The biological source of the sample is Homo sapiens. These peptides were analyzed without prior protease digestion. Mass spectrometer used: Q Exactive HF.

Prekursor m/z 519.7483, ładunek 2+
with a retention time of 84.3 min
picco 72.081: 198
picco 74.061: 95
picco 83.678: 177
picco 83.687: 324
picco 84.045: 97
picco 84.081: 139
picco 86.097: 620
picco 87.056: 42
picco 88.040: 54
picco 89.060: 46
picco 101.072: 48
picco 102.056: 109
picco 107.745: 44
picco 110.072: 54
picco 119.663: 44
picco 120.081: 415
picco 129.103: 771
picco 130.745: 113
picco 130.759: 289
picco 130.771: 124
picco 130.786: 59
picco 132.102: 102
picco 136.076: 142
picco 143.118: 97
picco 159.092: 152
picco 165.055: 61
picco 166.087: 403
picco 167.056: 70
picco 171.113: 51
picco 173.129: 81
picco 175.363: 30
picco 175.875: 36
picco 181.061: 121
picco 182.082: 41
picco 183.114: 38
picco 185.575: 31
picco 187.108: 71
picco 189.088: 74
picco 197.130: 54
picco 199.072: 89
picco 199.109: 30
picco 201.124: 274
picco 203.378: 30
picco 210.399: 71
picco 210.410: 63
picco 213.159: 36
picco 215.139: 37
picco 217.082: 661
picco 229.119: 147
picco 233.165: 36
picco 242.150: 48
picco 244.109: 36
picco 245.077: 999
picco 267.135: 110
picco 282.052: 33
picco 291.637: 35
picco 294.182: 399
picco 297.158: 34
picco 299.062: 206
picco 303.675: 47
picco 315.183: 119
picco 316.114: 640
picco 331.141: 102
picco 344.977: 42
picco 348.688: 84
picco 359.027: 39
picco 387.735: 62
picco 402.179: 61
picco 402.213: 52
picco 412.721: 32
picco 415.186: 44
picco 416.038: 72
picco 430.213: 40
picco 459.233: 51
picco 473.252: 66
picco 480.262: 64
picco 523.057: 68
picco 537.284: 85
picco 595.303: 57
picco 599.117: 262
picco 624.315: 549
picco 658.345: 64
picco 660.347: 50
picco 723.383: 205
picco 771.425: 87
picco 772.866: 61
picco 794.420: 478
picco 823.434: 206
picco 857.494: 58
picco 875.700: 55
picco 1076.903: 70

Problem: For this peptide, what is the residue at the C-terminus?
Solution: The residue is phenylalanine (F).

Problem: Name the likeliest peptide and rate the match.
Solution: DEAVSGWKF
P(correct): 0.99

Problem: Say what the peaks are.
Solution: imm(V) (72.081); imm(E-H2O) (84.045); imm(K-NH3) (84.081); a1 (88.040); imm(E) (102.056); imm(F) (120.081); internal AV-CO (143.118); imm(W) (159.092); y1 (166.087); internal AV (171.113); internal VS (187.108); a2 (217.082); internal GW (244.109); b2 (245.077); y2 (294.182); internal WK (315.183); b3 (316.114); internal SGW (331.141); b4 (415.186); internal VSGW (430.213); internal SGWK (459.233); y3 (480.262); y4 (537.284); y5 (624.315); y6 (723.383); y7 (794.420)

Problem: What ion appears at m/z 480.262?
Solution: The peak at m/z 480.262 is the ion y3, which here means the last 3 residues (WKF), charge 1+.

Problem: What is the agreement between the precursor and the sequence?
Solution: That is an error of +0.2 ppm, since the calculated m/z is 519.7482.

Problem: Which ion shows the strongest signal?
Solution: The peak at m/z 245.077 is assigned to b2, which represents the first 2 residues (DE), charge 1+.

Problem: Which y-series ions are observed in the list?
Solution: y1, y2, y3, y4, y5, y6 and y7.